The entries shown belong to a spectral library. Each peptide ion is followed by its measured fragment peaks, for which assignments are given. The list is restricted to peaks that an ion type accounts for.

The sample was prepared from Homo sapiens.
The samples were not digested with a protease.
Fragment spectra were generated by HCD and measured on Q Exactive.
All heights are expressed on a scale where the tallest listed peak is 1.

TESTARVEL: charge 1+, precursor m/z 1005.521
775.4301; 1.000 = y7
874.4295; 0.528 = b8
646.3134; 0.334 = b6
987.5118; 0.333 = precursor-H2O
988.4987; 0.259 = precursor-NH3
629.2907; 0.216 = b6-NH3
728.3563; 0.176 = b7-NH3
745.3818; 0.065 = b7
86.0971; 0.063 = immonium L/I
857.3969; 0.058 = b8-NH3
587.3522; 0.053 = y5
472.2028; 0.052 = b5-H2O
717.3945; 0.045 = a7
688.4013; 0.041 = y6
516.3151; 0.036 = y4
72.0817; 0.031 = immonium V
Estimated probability: 99%

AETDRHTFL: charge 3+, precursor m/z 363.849
86.0970; 1.000 = immonium L/I
120.0810; 0.260 = immonium F
110.0716; 0.200 = immonium H
173.0922; 0.190 = a2
102.0554; 0.186 = immonium E
132.1021; 0.158 = y1
84.0450; 0.136 = immonium E-H2O
201.0874; 0.096 = b2
445.2284; 0.076 = y7(2+)
500.7449; 0.055 = y8-H2O(2+)
509.7505; 0.054 = y8(2+)
279.1700; 0.053 = y2
406.1878; 0.050 = b7(2+)
397.1810; 0.044 = b7-H2O(2+)
Estimated probability: 95%

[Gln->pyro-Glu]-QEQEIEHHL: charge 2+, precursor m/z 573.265
86.0970; 1.000 = immonium L/I
369.1404; 0.584 = b3
241.0819; 0.403 = b2
269.1609; 0.400 = y2
535.2622; 0.392 = y4
101.0713; 0.381 = immonium Q
648.3467; 0.364 = y5
498.1828; 0.356 = b4
132.1020; 0.334 = y1
258.1091; 0.330 = int EQ
110.0716; 0.292 = immonium H
517.2536; 0.290 = y4-H2O
406.2195; 0.289 = y3
444.7155; 0.274 = y7-NH3(2+)
84.0450; 0.231 = a1
777.3864; 0.230 = y6
564.7552; 0.160 = precursor-NH3(2+)
444.2201; 0.154 = y7-H2O(2+)
213.0869; 0.154 = a2
102.0553; 0.140 = immonium E
380.1941; 0.113 = y6-H2O(2+)
759.3768; 0.110 = y6-H2O
243.1338; 0.107 = int EI
215.1391; 0.106 = int EI-CO
509.2337; 0.097 = y8-NH3(2+)
404.1659; 0.094 = int EHH
275.1262; 0.084 = int HH
267.1091; 0.080 = int EH
Estimated probability: 99%

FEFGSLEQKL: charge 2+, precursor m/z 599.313
120.0810; 1.000 = immonium F
249.1234; 0.775 = a2
277.1183; 0.629 = b2
921.5041; 0.567 = y8
86.0970; 0.393 = immonium L/I
774.4359; 0.253 = y7
260.1966; 0.123 = y2
132.1019; 0.120 = y1
388.2559; 0.077 = y3
102.0554; 0.074 = immonium E
717.4157; 0.070 = y6
84.0814; 0.068 = immonium K-NH3
517.2996; 0.064 = y4
371.2291; 0.064 = y3-NH3
243.1341; 0.061 = int LE
1050.5460; 0.059 = y9
630.3824; 0.056 = y5
499.2885; 0.052 = y4-H2O
257.1609; 0.045 = int QK
370.2445; 0.041 = y3-H2O
461.2560; 0.041 = y8(2+)
904.4818; 0.036 = y8-NH3
201.1242; 0.034 = int SL
903.5014; 0.033 = y8-H2O
84.0449; 0.032 = immonium E-H2O
292.1298; 0.027 = int FGS
1032.5316; 0.026 = y9-H2O
258.1084; 0.026 = int EQ
Estimated probability: 99%

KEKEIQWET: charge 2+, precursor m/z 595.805
86.0970; 1.000 = immonium L/I
84.0814; 0.635 = immonium K-NH3
231.0977; 0.567 = y2-H2O
159.0915; 0.404 = immonium W
756.4259; 0.338 = b6
240.1341; 0.310 = b2-H2O
536.2772; 0.309 = b8(2+)
942.5012; 0.269 = b7
102.0555; 0.238 = y1-H2O
586.7947; 0.221 = precursor-H2O(2+)
120.0660; 0.207 = y1
527.7661; 0.191 = b8-NH3(2+)
84.0449; 0.172 = immonium E-H2O
101.0714; 0.156 = immonium Q
628.3668; 0.142 = b5
739.3992; 0.135 = b6-NH3
463.2411; 0.095 = b7-NH3(2+)
435.1902; 0.090 = y3
497.2732; 0.090 = b4-H2O
471.7562; 0.084 = b7(2+)
515.2852; 0.084 = b4
258.1457; 0.075 = b2
Estimated probability: 99%

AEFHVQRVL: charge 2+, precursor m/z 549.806
86.0970; 1.000 = immonium L/I
120.0809; 0.490 = immonium F
110.0715; 0.269 = immonium H
614.4001; 0.256 = y5
376.2327; 0.225 = y6(2+)
449.7685; 0.224 = y7(2+)
132.1019; 0.223 = y1
201.0871; 0.173 = b2
515.3306; 0.171 = y4
173.0921; 0.167 = a2
102.0554; 0.148 = immonium E
84.0449; 0.122 = immonium E-H2O
434.7248; 0.109 = b7(2+)
Estimated probability: 99%